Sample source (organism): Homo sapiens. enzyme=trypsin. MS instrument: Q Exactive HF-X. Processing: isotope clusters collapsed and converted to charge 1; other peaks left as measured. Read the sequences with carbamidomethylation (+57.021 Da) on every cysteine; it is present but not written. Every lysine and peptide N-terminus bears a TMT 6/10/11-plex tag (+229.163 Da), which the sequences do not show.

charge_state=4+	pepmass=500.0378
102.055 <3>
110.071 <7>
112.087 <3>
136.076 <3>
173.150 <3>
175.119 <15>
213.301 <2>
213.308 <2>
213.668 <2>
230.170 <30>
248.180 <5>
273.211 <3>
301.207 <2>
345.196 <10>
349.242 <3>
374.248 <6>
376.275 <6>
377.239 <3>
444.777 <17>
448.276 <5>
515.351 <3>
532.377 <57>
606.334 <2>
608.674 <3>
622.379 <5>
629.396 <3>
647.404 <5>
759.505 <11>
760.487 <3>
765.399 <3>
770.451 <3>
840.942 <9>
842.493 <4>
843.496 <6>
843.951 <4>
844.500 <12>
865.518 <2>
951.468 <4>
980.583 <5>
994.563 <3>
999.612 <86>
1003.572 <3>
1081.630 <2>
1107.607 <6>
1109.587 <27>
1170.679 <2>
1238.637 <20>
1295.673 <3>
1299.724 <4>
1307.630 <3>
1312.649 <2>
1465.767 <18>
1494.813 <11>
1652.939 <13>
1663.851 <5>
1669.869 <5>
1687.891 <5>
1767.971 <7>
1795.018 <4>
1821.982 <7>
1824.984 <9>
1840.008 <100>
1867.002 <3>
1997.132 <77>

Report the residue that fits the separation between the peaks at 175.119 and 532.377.
gap=357.258; residue=lysine (K) with a TMT 6/10/11-plex tag; residue mass=357.258

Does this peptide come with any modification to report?
Yes. To be listed: deamidation on N1.

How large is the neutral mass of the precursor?
M = (m/z − 1.00728) × 4 = 1996.122 Da.

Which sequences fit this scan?
N[+0.9840]KYEDEINKR [99%]

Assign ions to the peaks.
y1 = 175.119 | y2 = 532.377 | y4 = 759.505 | y5 2+ = 444.777 | y6 = 1003.572 | y8 = 1295.673 | y9 = 1652.939 | b1 = 345.196 | b3 = 865.518 | b4 = 994.563 | b5 = 1109.587 | b6 = 1238.637 | b8 = 1465.767 | y2-NH3 = 515.351 | y3-NH3 = 629.396 | p = 1997.132 | internal-KYED = 765.399 | imm E = 102.055 | imm R-NH3 = 112.087 | imm Y = 136.076 | whole tag = 230.170

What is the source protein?
Keratin, type II cytoskeletal 5 (KRT5, P13647), residues 256 to 265 (not unique: other genes encoding it, 5).

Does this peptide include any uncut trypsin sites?
Missed sites: 2, after K2 and K9.

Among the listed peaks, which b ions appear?
b1, b3, b4, b5, b6 and b8.